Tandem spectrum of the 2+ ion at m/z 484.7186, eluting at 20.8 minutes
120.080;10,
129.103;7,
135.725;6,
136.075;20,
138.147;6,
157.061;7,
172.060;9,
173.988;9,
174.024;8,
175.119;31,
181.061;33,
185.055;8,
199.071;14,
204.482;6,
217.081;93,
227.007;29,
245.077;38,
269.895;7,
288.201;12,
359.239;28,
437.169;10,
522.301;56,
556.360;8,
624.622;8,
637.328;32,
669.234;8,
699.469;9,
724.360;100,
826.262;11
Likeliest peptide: DESDYALR
Probability correct: 99%
Modified residues: none; Chemical formula: C40H61N11O17; Calculated monoisotopic mass: 967.4247 Da; Backbone bonds with an ion: 6 of 7; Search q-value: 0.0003; From protein: Protein SPT2 homolog (SPTY2D1, Q68D10); Position in protein: 632-639
Fragment matches: [(724.360, "y6"), (217.081, "a2"), (522.301, "y4"), (245.077, "b2"), (637.328, "y5"), (175.119, "y1"), (359.239, "y3"), (136.075, "Y immonium"), (288.201, "y2")]

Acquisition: Organism(s): Homo sapiens. Recorded for this sample: treatment: bait: KAT6A-P300 fusion. Peptides were generated by digestion with trypsin. Acquisition: HCD on Orbitrap Exploris 480.